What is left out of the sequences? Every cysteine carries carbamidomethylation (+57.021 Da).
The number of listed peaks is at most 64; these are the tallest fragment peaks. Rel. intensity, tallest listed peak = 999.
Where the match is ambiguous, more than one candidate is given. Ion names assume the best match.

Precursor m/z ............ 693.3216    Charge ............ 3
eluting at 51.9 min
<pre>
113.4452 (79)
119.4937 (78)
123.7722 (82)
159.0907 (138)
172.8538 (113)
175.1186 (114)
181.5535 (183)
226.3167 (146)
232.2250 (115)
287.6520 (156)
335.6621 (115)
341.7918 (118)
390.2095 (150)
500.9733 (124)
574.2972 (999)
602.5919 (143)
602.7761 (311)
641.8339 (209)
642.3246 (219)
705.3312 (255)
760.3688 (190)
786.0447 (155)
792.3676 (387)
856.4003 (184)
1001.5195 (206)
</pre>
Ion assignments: y(1) at 175.1186, y(3) at 390.2095, y(5) at 574.2972, y(5)++ at 287.6520, y(6) at 705.3312, y(7) at 792.3676, y(12)++ at 602.7761, b(6) at 760.3688, b(7)-H2O at 856.4003, imm. W at 159.0907
Peptide: QNLWFANPGGSNSMPSQSR
Posterior probability: 90%
Mass error: -0.3 ppm
Share of listed intensity explained: 58%
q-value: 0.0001
From protein: Protein Smaug homolog 2 (SAMD4B, Q5PRF9)
Protein positions: 616-634
Protein's organism: Homo sapiens
Order not fixed by the main ion series: Q1-A6, P8-N12, P15-S16, Q17-S18

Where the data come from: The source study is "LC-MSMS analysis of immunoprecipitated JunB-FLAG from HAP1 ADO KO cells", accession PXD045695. The material is from Homo sapiens. Conditions of this sample: strain: HAP1; material: cells; genotype: ADO knockout, transfected with JUNB-FLAG plasmid; health: chronic myelogenous leukemia derived cell line; treatment: non-targeting control siRNA; dose: 25 nM siRNA; medium: IMDM; extract: JUNB-FLAG immunoprecipitation (Flag-Trap), Arg-C digest. Precursors were fragmented using HCD; instrument: Orbitrap Eclipse.